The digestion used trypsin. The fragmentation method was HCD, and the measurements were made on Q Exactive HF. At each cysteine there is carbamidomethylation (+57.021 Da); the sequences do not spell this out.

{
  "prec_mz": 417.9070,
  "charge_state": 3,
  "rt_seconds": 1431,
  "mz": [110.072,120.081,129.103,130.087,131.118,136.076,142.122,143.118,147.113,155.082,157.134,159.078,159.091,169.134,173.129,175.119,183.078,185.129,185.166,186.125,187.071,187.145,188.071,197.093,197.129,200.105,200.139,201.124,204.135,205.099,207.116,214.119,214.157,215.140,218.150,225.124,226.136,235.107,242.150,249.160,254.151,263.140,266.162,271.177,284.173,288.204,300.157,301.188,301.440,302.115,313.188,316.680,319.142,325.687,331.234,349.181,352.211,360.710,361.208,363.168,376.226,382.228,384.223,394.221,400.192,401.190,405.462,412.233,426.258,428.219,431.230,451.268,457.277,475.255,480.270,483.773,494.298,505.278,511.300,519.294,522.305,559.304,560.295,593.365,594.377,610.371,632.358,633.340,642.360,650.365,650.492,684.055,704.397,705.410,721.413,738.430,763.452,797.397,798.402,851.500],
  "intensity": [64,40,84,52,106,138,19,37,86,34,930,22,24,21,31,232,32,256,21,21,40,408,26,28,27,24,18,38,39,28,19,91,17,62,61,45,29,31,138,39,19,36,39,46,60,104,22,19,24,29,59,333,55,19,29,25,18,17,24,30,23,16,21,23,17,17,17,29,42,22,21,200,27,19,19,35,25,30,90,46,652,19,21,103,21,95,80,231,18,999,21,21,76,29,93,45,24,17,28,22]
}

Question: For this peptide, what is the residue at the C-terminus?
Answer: Lysine, symbol K.

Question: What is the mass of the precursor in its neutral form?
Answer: 1250.699 Da, obtained as 3 × (m/z − 1.00728).

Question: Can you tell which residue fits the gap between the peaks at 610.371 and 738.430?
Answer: Peak-to-peak difference 128.059; matches glutamine (Q), residue mass 128.059.

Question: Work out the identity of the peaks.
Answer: 147.113 y1 +K, 284.173 y2 +H, 412.233 y3 +Q, 511.300 y4 +V, 610.371 y5 +V, 738.430 y6 +Q, 426.258 y7++ +L, 483.773 y8++ +D, 519.294 y9++ +A, 384.223 y10+++ +I, 215.140 b2 +TI, 129.103 y1-H2O, 130.087 y1-NH3, 266.162 y2-H2O, 394.221 y3-H2O, 361.208 y6-NH3++, 475.255 y8-NH3++, 197.129 b2-H2O, 187.145 a2, 110.072 immonium H

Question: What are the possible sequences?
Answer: {"TIADLQVVQHK": 0.99}